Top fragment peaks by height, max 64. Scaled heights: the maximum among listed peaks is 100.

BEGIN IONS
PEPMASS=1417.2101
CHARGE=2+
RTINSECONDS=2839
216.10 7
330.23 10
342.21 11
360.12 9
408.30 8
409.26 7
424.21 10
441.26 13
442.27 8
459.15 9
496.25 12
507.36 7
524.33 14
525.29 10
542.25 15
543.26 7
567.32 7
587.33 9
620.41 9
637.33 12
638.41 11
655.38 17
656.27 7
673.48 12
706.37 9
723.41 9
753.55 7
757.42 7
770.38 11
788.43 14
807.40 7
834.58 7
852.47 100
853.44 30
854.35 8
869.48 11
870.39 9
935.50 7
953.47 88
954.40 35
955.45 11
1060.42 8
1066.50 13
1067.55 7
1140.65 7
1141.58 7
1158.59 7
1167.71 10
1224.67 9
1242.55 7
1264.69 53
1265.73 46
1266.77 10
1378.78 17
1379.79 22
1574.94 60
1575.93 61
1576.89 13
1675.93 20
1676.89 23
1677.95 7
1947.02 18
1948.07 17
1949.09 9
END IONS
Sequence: TNGSVTIDVGDVTPVNPTITPSTASFDK
Est. probability: 99%
Molecular formula: C122H197N31O46; Monoisotopic mass: 2832.4029 Da; Share of listed intensity explained: 75%; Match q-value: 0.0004; Source protein: Cellulosome anchoring protein cohesin region (Ccel_0728, B8I7V0); Residues: 1301-1328; Neutral mass: 2832.406 Da; Stretches of unproven order: T1-N2, G3-S4, T6-I7, G10-V12, P14-V15, P21-T23, F26-K28
Fragment matches: 852.47 y8; 953.47 y9; 1575.93 y15+i; 1574.94 y15; 1264.69 y12; 1265.73 y12+i; 954.40 y9+i; 853.44 y8+i; 1676.89 y16+i; 1675.93 y16; 1947.02 y19; 1948.07 y19+i; 1378.78 y13; 655.38 b7-18; 542.25 b6-18; 788.43 b8; 441.26 b5-18; 1066.50 y10; 496.25 y4; 673.48 b7; 770.38 b8-18; 342.21 b4-18; 869.48 b9-18; 1167.71 y11; 459.15 b5; 360.12 b4; 935.50 y9-18; 834.58 y8-18; 409.26 y3; 567.32 y5; 1242.55 b13-17; 1067.55 y10+i; 1141.58 b12-17; 1158.59 b12; 1140.65 b12-18; 216.10 b2

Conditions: Conditions of this sample: organism: Ruminiclostridium cellulolyticum + Desulfovibrio vulgaris + Methanospirillum hungatei + Methanosaeta concilii; strain: H10 + Hildenborough + JF-1 + GP6; material: cells (quad-culture cell pellet); medium: modified VM medium with 10 g/L cellulose. Proteolytic enzyme: trypsin. Instrument: LTQ Orbitrap Elite; fragmentation: HCD. Low-resolution MS/MS; allow 0.5 m/z on fragment masses.